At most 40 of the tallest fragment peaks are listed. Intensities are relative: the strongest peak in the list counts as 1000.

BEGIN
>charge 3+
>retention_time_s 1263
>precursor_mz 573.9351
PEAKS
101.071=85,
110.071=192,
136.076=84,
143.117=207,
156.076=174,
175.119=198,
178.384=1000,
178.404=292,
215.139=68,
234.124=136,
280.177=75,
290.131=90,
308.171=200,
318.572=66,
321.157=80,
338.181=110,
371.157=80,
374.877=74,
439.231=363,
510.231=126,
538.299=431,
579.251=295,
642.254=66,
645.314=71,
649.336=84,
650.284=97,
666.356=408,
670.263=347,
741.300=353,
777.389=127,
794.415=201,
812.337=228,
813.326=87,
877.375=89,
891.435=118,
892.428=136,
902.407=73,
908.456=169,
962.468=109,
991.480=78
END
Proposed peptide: [+57.0215]-IHSDC[+57.0215]AANQQVTYR
Certainty: 55%
Not ruled out: IH[+57.0215]SDC[+57.0215]AANQQVTYR, 15%; another sequence or form, 30%
Too few site-determining ions to place the modification firmly.
Observed mass: 1718.783 Da
Fragment assignments (best match): Imm-Q at 101.07 | Imm-H at 110.07 | Imm-Y at 136.08 | a1 at 143.12 | y1 at 175.12 | a2 at 280.18 | b2 at 308.17 | y2-NH3 at 321.16 | y2 at 338.18 | b6++ at 371.16 | y3 at 439.23 | b4 at 510.23 | y4 at 538.30 | y5-NH3 at 649.34 | y5 at 666.36 | b5 at 670.26 | b6 at 741.30 | y6-NH3 at 777.39 | y6 at 794.42 | b7 at 812.34 | y7-NH3 at 891.44 | y7 at 908.46 | y8-NH3 at 962.47

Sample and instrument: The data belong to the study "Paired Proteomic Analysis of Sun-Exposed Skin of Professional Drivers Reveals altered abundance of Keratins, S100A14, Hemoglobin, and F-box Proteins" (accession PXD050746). Organism: Homo sapiens. Experimental condition: material: facial skin (microdermabrasion sample). Digestion protease: trypsin. MS instrument: Orbitrap Fusion Lumos | fragmentation: HCD.